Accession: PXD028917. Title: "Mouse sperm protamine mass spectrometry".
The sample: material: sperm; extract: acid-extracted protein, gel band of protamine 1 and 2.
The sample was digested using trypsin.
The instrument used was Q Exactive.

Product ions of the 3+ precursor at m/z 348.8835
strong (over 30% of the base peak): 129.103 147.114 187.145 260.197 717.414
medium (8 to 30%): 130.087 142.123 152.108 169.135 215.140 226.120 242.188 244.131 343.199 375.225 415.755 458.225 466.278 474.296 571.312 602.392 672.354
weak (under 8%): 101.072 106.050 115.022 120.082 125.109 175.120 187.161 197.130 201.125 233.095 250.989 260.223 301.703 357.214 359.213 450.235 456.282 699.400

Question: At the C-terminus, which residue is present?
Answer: Lysine, K.

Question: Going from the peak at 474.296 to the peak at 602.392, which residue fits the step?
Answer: The difference is 128.096, which corresponds to lysine (K), residue mass 128.095.

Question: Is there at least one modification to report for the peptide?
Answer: No modifications to list.

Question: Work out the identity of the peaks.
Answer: y1-H2O 129.103; y1-NH3 130.087; y1 147.114; a2 187.145; b2-H2O 197.130; b2 215.140; y2-H2O 242.188; internal-DK 244.131; y2 260.197; y5++ 301.703; internal-DKV 343.199; y3-H2O 357.214; y6++ 359.213; y3 375.225; y7++ 415.755; y4-H2O 456.282; internal-DKVD 458.225; y8++ 466.278; y4 474.296; y5 602.392; y6-H2O 699.400; y6 717.414

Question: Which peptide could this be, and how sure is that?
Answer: LTLDKVDLK
Probability: 99%
Also possible: nothing close

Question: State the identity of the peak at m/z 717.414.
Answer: m/z 717.414 is assigned as y6, that is, the last 6 residues (DKVDLK), charge 1+.

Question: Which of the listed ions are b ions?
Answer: b2.